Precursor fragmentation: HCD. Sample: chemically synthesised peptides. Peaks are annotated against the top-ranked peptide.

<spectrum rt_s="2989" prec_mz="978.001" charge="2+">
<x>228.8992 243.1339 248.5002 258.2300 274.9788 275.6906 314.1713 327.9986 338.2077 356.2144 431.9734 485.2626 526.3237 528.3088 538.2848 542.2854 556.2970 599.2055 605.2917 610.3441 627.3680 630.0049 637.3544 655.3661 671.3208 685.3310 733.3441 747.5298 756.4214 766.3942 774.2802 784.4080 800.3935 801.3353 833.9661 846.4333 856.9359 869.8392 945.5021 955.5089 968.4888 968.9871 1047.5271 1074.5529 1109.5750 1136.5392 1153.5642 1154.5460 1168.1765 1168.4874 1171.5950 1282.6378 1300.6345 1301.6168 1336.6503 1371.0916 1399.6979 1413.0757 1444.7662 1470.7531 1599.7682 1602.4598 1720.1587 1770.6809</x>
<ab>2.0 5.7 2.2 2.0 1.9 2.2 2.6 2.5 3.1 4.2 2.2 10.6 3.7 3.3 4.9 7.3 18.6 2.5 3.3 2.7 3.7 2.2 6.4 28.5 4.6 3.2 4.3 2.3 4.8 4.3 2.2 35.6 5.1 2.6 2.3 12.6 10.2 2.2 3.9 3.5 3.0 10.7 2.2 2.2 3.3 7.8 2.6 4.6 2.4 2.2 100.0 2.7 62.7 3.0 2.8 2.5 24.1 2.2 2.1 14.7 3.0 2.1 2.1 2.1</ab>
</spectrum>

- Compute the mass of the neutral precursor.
  Neutral mass = 2 × (m/z − 1.00728) = 1953.987 Da.

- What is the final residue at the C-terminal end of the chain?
  Arginine (R).

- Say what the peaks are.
  y5 (605.2917), y6 (733.3441), y7 (846.4333), y8 (945.5021), y9 (1074.5529), y10 (1171.5950), y11 (1300.6345), y12 (1399.6979), y13 (1470.7531), y14 (1599.7682), y14++ (800.3935), y15++ (856.9359), b2 (243.1339), b3 (356.2144), b4 (485.2626), b5 (556.2970), b6 (655.3661), b7 (784.4080), b10 (1109.5750), y10-H2O (1153.5642), y11-H2O (1282.6378), b3-H2O (338.2077), b5-H2O (538.2848), b6-H2O (637.3544), b7-H2O (766.3942), a6 (627.3680), p-H2O++ (968.9871), LEA internal (314.1713)

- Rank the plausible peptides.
  ELLEAVEPEVLQDSLDR
Match confidence: 99%

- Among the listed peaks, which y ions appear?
  y5, y6, y7, y8, y9, y10, y11, y12, y13, y14 and y15.

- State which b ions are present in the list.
  b2, b3, b4, b5, b6, b7 and b10.

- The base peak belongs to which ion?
  The peak at m/z 1171.5950 is y10: the last 10 residues (PEVLQDSLDR), charge 1+.

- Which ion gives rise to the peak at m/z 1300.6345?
  Identity of m/z 1300.6345: y11 - the last 11 residues (EPEVLQDSLDR), charge 1+.